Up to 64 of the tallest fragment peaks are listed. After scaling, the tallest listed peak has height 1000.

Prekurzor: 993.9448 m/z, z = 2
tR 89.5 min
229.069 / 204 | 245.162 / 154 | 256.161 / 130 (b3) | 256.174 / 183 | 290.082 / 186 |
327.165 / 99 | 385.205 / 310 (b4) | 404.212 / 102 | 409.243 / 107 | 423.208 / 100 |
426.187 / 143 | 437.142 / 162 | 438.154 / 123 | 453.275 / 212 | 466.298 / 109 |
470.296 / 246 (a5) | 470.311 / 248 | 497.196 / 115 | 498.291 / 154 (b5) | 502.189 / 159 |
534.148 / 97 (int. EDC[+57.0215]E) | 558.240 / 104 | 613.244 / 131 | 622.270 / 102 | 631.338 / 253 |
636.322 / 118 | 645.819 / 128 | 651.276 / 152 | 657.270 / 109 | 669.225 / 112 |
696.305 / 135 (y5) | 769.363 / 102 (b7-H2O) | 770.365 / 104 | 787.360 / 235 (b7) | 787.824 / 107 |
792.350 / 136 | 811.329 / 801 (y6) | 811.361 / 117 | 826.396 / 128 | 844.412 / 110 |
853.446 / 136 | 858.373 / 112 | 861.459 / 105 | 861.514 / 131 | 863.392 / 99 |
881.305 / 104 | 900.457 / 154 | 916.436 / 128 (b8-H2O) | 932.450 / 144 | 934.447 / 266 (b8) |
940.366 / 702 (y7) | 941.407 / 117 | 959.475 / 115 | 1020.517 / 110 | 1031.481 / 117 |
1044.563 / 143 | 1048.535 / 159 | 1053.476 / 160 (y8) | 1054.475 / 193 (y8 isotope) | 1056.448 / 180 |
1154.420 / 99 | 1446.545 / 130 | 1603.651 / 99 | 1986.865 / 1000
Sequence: ALAELC[+57.0215]EFIEDC[+57.0215]EYPK (very high)
Mods: carbamidomethylation on C6 and carbamidomethylation on C12; Chemical formula: C87H131N19O30S2; Calculated monoisotopic mass: 1985.8751 Da; Explained intensity: 33%; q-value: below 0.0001; Protein match: Probable coatomer subunit gamma (sec21, P87140); Organism: Schizosaccharomyces pombe; Order not fixed by the main ion series: A1-A3, C6-E7, C12-K16

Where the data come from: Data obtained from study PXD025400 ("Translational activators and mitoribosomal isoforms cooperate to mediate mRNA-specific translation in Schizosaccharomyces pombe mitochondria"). Sample origin: Schizosaccharomyces pombe 927. Experimental condition: material: mitochondria; extract: anti-cMyc immunoprecipitate. The digestion used trypsin. Recorded on timsTOF Pro.